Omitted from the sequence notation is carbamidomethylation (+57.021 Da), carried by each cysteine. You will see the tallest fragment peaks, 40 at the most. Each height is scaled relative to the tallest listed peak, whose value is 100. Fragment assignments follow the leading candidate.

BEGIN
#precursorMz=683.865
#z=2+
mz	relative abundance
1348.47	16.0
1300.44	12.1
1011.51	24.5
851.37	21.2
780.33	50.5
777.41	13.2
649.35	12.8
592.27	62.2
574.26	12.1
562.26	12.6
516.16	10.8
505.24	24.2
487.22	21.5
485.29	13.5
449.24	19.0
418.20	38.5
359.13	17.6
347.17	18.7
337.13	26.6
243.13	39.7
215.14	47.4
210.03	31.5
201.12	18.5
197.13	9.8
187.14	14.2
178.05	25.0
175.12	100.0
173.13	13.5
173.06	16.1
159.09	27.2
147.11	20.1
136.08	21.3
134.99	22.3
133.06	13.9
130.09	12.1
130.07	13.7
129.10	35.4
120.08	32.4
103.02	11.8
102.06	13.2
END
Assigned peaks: 147.11: y1, 449.24: y4, 649.35: y6, 777.41: y7, 1011.51: y9, 243.13: b2, 129.10: y1-H2O, 130.09: y1-NH3, 102.06: a1, 215.14: a2, 120.08: imm. F
Best candidate: ELISFQTVSQSK
Reliability: 0.99
Elemental formula: C60H99N15O21
Monoisotopic mass: 1365.7140 Da
Backbone bonds with an ion: 6 of 11
Protein's organism: Saccharomyces cerevisiae

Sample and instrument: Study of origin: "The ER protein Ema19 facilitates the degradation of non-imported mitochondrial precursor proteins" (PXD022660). Species listed for the study: Chlamydomonas reinhardtii and Saccharomyces cerevisiae. Sample conditions: material: cell lysate; medium: full medium with 2% glucose; extract: GFP-Trap co-immunoprecipitation, on-bead tryptic digest. For digestion, trypsin was used. MS/MS acquired on Q Exactive HF. Fragment m/z values are singly charged equivalents where a charge could be assigned, and as recorded otherwise.